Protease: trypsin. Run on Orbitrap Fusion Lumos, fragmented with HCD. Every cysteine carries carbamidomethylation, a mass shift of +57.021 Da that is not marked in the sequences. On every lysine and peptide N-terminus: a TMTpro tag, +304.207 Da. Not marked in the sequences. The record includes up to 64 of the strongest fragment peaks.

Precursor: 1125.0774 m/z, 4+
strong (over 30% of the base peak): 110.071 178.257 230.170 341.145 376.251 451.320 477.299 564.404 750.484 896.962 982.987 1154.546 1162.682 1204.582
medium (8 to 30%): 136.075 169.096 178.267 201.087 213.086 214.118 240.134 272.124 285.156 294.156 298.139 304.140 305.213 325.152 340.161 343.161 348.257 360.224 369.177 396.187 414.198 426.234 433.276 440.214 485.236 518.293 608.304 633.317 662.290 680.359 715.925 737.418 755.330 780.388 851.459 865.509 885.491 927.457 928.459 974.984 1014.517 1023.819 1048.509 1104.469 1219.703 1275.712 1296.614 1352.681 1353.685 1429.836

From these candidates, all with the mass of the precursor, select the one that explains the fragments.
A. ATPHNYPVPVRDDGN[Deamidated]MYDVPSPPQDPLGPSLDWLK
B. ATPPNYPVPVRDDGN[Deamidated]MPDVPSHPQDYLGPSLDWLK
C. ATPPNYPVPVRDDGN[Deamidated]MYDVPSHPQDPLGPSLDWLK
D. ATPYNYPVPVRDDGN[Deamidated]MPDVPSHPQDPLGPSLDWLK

Best fit: D
Matching the b and y ions to the spectrum gives 10 for A, 8 for B, 11 for C and 17 for D.

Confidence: good, 95%
Identified fragments: {"110.071": "H immonium", "136.075": "Y immonium", "213.086": "int. PD", "305.213": "cleaved tag", "341.145": "int. PQD", "348.257": "a1", "376.251": "b1", "451.320": "y1", "477.299": "b2", "564.404": "y2", "608.304": "int. PQDPLG", "662.290": "int. PSHPQD", "737.418": "b4", "750.484": "y3", "851.459": "b5", "865.509": "y4", "885.491": "y13^2", "896.962": "b13^2", "982.987": "b15^2", "1014.517": "b6", "1048.509": "b16^2", "1154.546": "b18^2", "1162.682": "y7", "1219.703": "y8", "1429.836": "y10"}